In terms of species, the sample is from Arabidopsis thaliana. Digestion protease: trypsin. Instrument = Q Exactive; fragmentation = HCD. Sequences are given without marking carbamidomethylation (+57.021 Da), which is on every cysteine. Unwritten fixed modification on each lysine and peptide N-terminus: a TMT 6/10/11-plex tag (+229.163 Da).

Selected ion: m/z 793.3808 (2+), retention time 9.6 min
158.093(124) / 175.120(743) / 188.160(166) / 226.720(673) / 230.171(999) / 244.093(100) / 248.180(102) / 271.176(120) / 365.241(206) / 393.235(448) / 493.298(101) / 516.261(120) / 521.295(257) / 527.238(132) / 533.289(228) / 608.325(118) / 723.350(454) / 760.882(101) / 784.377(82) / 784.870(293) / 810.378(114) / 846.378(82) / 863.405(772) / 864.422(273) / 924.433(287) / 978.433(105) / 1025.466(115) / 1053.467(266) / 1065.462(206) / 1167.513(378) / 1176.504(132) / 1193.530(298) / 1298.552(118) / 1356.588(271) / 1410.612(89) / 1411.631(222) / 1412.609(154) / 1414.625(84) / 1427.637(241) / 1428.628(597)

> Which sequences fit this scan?
YQSDSNENMIR 90%

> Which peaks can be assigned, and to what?
y1 at 175.120 | y4 at 533.289 | y7 at 863.405 | y8 at 978.433 | y9 at 1065.462 | y10 at 1193.530 | b1 at 393.235 | b2 at 521.295 | b3 at 608.325 | b4 at 723.350 | b5 at 810.378 | b6 at 924.433 | b7 at 1053.467 | b8 at 1167.513 | b9 at 1298.552 | b10 at 1411.631 | y1-NH3 at 158.093 | y2-NH3 at 271.176 | y4-NH3 at 516.261 | y7-NH3 at 846.378 | y10-NH3 at 1176.504 | a1 at 365.241 | a2 at 493.298 | a7 at 1025.466 | precursor-H2O++ at 784.377 | precursor-NH3++ at 784.870 | int NE at 244.093 | tag ion at 230.171 | y7 isotope at 864.422

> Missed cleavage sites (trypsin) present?
No missed sites.

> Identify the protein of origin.
Probable inactive receptor kinase At5g16590 (At5g16590, Q9FMD7), residues 574 to 584; the same sequence is also encoded elsewhere (other genes: 1).

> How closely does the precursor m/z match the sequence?
Taking 793.3775 as the calculated m/z, the error equals +4.1 ppm.

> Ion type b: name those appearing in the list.
b1, b2, b3, b4, b5, b6, b7, b8, b9 and b10.